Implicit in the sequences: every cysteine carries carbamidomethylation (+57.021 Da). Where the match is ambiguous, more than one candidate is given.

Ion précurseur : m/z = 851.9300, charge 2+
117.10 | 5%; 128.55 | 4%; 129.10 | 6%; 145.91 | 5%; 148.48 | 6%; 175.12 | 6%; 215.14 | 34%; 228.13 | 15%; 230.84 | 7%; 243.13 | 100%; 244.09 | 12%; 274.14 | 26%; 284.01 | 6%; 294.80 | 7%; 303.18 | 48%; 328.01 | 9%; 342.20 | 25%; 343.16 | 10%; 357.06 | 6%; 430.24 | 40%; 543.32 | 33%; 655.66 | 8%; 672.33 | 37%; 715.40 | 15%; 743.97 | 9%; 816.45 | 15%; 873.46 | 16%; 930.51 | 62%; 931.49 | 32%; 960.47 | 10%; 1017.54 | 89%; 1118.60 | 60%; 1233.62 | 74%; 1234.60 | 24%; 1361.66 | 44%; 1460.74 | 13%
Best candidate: IEVQDTSGGTTALRPSA, highly likely
Theoretical neutral mass: 1701.8533 Da; Precursor mass error: -4.6 ppm; Share of listed intensity explained: 79%; Cleavages seen: 12 of 16; Protein: DNA damage-binding protein 1 (DDB1, Q16531); Position in protein: 740-756; Organism: Homo sapiens; Order not shown by the fragments: I1-E2, T11-A12, P15-A17
Annotated peaks: 215.14 a2, 228.13 internal VQ, 243.13 b2, 244.09 internal QD, 274.14 y3, 342.20 b3, 343.16 internal VQD, 430.24 y4, 543.32 y5, 672.33 y14-H2O(2+), 715.40 y7, 816.45 y8, 873.46 y9, 930.51 y10, 1017.54 y11, 1118.60 y12, 1233.62 y13, 1361.66 y14, 1460.74 y15

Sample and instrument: The sample analysed here came from Homo sapiens. Spectra were acquired by HCD fragmentation.